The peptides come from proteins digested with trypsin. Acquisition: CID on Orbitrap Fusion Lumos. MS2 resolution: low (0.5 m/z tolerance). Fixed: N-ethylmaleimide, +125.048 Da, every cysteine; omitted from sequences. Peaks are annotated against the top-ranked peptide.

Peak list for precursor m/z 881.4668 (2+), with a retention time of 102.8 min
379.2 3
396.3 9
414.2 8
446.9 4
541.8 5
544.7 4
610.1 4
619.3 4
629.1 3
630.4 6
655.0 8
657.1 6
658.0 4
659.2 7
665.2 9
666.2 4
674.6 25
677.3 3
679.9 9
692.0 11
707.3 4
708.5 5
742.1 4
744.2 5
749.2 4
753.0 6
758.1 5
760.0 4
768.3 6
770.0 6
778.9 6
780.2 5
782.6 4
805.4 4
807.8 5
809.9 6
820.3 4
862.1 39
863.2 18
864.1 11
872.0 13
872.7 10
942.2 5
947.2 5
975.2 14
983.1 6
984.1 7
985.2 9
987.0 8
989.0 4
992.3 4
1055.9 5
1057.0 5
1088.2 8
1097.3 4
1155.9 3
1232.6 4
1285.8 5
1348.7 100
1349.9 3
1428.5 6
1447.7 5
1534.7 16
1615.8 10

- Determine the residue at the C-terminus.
  K (lysine).

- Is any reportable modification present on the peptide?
  None.

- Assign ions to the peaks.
  b4-18 = 396.3, b4 = 414.2, y10^2 = 544.7, b6-17 = 657.1, y12^2 = 674.6, y6 = 692.0, y7 = 805.4, y8 = 862.1, y8+i = 863.2, precursor-18^2 = 872.0, y9 = 975.2, y12 = 1348.7, y13 = 1447.7, y14 = 1534.7, b15 = 1615.8

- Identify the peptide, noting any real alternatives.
  1) QVSVPYLIGLTEDEAK (prob. 0.99)